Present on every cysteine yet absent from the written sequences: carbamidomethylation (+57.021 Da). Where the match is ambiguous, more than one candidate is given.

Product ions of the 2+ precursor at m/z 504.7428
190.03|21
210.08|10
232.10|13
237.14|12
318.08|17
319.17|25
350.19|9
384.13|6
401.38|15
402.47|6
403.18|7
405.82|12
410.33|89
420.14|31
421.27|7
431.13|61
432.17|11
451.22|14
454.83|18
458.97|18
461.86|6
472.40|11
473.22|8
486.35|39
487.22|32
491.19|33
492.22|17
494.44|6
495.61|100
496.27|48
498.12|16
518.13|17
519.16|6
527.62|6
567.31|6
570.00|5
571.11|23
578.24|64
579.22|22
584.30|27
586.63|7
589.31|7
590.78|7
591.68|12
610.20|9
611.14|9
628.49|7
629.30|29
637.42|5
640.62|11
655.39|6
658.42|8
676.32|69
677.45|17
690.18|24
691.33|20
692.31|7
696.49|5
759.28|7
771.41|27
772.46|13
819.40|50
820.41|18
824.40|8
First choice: [Acetyl]-M[Oxidation]QLSATSGR (99%)
Modified residues: acetylation on the N-terminus and oxidation on M1
Chemical formula: C39H69N13O16S
Calculated mass: 1007.4706 Da
Intensity explained: 53%
Measured neutral mass: 1007.471 Da
Order not fixed by the main ion series: G8-R9
Peaks accounted for:
b1 190.03
y2 232.10
b2 318.08
y3 319.17
y8++ 410.33
y4 420.14
y4 13C 421.27
b3 431.13
b3 13C 432.17
y5 491.19
prec-H2O++ 495.61
b4 518.13
b4 13C 519.16
b5-H2O 571.11
y6 578.24
y6 13C 579.22
b5 589.31
b6 690.18
y7 691.33
y7 13C 692.31
b7-H2O 759.28
y8 819.40
y8 13C 820.41

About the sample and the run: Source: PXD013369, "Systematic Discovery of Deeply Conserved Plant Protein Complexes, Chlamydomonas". The sample material stems from Chlamydomonas reinhardtii. The sample: run type: fraction series; strain: UTEX 2337 (cell wall-less); material: whole cells; extract: nuclear extract (CelLytic PN kit); method: size exclusion fractionation (BioSep-SEC-s4000), Orbitrap Fusion; fraction: 14. The digesting enzyme was trypsin. Expect fragment mass errors of up to 0.5 m/z.